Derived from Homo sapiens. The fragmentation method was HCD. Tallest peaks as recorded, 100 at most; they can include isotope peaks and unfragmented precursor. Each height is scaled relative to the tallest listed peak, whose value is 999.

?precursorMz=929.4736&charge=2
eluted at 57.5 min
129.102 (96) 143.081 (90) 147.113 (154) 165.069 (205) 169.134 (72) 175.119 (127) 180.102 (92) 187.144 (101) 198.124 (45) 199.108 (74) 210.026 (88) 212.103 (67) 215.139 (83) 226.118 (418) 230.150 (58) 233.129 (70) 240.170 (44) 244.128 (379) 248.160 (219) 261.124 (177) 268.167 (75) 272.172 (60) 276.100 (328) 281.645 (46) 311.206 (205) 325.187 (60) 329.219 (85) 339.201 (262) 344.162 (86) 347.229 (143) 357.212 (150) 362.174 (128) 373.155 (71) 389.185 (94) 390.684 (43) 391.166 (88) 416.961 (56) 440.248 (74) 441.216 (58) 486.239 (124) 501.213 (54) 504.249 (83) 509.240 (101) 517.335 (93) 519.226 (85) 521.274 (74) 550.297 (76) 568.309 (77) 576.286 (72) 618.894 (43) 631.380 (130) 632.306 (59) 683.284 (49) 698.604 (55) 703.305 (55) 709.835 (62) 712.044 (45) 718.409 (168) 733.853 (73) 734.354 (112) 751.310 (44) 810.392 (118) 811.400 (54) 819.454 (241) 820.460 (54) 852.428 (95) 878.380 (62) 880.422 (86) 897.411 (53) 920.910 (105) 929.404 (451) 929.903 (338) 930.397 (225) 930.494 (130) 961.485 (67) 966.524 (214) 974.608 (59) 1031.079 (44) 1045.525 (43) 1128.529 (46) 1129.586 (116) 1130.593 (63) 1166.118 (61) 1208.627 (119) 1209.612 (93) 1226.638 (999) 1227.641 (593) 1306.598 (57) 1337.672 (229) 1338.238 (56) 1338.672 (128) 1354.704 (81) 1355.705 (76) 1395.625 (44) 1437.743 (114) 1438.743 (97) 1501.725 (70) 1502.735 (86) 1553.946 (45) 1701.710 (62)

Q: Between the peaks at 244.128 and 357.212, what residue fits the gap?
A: A residue mass of 113.084, that of leucine or isoleucine (L/I), matches the observed gap of 113.084.

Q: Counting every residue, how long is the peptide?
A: A total of 17 residues.

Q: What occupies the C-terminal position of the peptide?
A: Lysine, i.e. K.

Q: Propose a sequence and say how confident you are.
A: AATIM[Oxidation]QPYFTSNGLVTK, probability 0.99

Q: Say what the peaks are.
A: y1-18 at 129.102; b2 at 143.081; y1 at 147.113; internal TI-28 at 187.144; internal TI at 215.139; b3-18 at 226.118; y2-18 at 230.150; b3 at 244.128; y2 at 248.160; internal IM[Oxidation] at 261.124; internal M[Oxidation]Q at 276.100; y3-18 at 329.219; b4-18 at 339.201; internal TIM[Oxidation]-18 at 344.162; y3 at 347.229; b4 at 357.212; internal TIM[Oxidation] at 362.174; internal M[Oxidation]QP at 373.155; internal IM[Oxidation]Q at 389.185; b5-64 at 440.248; b5-18 at 486.239; b5 at 504.249; internal PYFT at 509.240; y5 at 517.335; b6-64 at 568.309; y6 at 631.380; b6 at 632.306; y7 at 718.409; y8 at 819.454; y8 isotope at 820.460; y9 at 966.524; y10 at 1129.586; y10 isotope at 1130.593; y11-18 at 1208.627; y11-17 at 1209.612; y11 at 1226.638; y11 isotope at 1227.641; y12-17 at 1337.672; y12-17 isotope at 1338.672; y12 at 1354.704; y12 isotope at 1355.705; y13-64 at 1437.743; y13-64 isotope at 1438.743; y13 at 1501.725; y13 isotope at 1502.735

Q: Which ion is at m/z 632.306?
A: The ion b6 gives the peak at m/z 632.306; it corresponds to the first 6 residues (AATIMQ), charge 1+.